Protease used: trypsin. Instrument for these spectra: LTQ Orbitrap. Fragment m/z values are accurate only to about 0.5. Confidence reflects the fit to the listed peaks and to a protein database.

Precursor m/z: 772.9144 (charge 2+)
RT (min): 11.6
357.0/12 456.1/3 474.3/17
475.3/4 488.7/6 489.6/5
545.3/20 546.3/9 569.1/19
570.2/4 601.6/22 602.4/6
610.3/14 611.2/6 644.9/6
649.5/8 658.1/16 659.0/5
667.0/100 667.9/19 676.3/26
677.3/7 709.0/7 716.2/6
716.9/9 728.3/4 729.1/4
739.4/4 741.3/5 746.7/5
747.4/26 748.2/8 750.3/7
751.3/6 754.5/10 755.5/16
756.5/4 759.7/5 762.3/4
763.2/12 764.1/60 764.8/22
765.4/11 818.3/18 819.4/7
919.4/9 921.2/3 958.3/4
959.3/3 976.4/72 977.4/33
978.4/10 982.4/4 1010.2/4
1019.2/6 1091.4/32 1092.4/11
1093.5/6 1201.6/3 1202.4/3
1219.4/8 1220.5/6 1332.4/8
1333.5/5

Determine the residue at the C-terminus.
Arginine, symbol R.

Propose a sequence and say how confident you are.
IVLQDGTAAMAGNKR
How sure: firm

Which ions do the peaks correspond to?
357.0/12 [?] 456.1/3 [?] 474.3/17 [y4]
475.3/4 [y4 13C] 488.7/6 [y10^2] 489.6/5 [?]
545.3/20 [y5] 546.3/9 [y5 13C] 569.1/19 [b5]
570.2/4 [b5 13C] 601.6/22 [?] 602.4/6 [?]
610.3/14 [y12^2] 611.2/6 [?] 644.9/6 [?]
649.5/8 [?] 658.1/16 [?] 659.0/5 [?]
667.0/100 [y13^2] 667.9/19 [?] 676.3/26 [y6]
677.3/7 [y6 13C] 709.0/7 [?] 716.2/6 [?]
716.9/9 [?] 728.3/4 [?] 729.1/4 [?]
739.4/4 [?] 741.3/5 [?] 746.7/5 [?]
747.4/26 [y7] 748.2/8 [y7 13C] 750.3/7 [?]
751.3/6 [?] 754.5/10 [?] 755.5/16 [?]
756.5/4 [?] 759.7/5 [?] 762.3/4 [?]
763.2/12 [?] 764.1/60 [precursor-H2O^2] 764.8/22 [?]
765.4/11 [?] 818.3/18 [y8] 819.4/7 [y8 13C]
919.4/9 [y9] 921.2/3 [?] 958.3/4 [y10-H2O]
959.3/3 [?] 976.4/72 [y10] 977.4/33 [y10 13C]
978.4/10 [?] 982.4/4 [b10-H2O] 1010.2/4 [?]
1019.2/6 [?] 1091.4/32 [y11] 1092.4/11 [y11 13C]
1093.5/6 [?] 1201.6/3 [y12-H2O] 1202.4/3 [y12-NH3]
1219.4/8 [y12] 1220.5/6 [y12 13C] 1332.4/8 [?]
1333.5/5 [?]

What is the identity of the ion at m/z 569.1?
It is b5 at m/z 569.1: the first 5 residues (IVLQD), charge 1+.

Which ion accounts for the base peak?
Peak at m/z 667.0, assigned y13^2: the last 13 residues (LQDGTAAMAGNKR), charge 2+.

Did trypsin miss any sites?
Cleavage was missed after K14, for a total of 1.

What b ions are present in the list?
b5.